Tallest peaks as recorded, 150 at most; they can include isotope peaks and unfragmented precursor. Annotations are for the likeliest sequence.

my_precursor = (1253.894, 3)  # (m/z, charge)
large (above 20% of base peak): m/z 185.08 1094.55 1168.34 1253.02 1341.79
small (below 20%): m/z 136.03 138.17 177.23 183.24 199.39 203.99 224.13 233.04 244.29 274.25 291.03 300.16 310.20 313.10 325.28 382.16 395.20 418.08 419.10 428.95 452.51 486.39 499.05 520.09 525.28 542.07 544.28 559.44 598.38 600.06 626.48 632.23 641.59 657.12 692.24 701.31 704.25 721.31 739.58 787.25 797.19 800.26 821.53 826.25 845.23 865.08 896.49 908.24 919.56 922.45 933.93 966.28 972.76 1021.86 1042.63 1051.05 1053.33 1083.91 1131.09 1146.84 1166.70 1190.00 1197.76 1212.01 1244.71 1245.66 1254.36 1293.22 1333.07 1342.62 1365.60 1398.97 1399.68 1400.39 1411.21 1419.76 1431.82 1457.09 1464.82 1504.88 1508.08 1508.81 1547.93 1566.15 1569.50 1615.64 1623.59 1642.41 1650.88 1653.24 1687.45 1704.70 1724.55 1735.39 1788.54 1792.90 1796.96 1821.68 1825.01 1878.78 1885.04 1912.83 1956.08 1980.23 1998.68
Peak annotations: 865.08 y(15) 2+, 922.45 y(16) 2+, 1168.34 y(20) 2+, 1212.01 y(21) 2+, 1293.22 y(22) 2+, 1341.79 y(23) 2+, 1398.97 y(24) 2+, 1464.82 y(25) 2+, 1508.08 y(26) 2+, 1566.15 y(27) 2+, 1687.45 y(29) 2+, 185.08 b(2), 300.16 b(3), 1788.54 b(16), 1094.55 y(19) 2+ or b(20)-H2O 2+, 1333.07 y(23)-H2O 2+ or y(23)-NH3 2+, 136.03 Y immonium
Putative peptide: IADSQDDSMDPYSFSEQDSSLNENLSQSLRPQR
ID confidence: very strong, 99%
Modified residues: none
Formula: C154H239N45O63S
Explained intensity: 37%
Bonds covered: 14 of 32
Protein: Maternal DNA replication licensing factor mcm3 (mmcm3, P49739)
Neutral mass: 3758.660 Da
Order not fixed by the main ion series: I1-A2, Q5-D6, F14-E16, S19-R33

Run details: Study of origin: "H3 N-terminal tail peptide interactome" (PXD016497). The origin of the sample is Xenopus laevis. Sample conditions: material: egg extract; extract: biotinylated H3.3 N-terminal tail peptide pull-down, streptavidin beads. Proteins were subjected to digestion with trypsin. The spectra come from Orbitrap Fusion, and fragmentation was by HCD. Expect fragment mass errors of up to 0.5 m/z.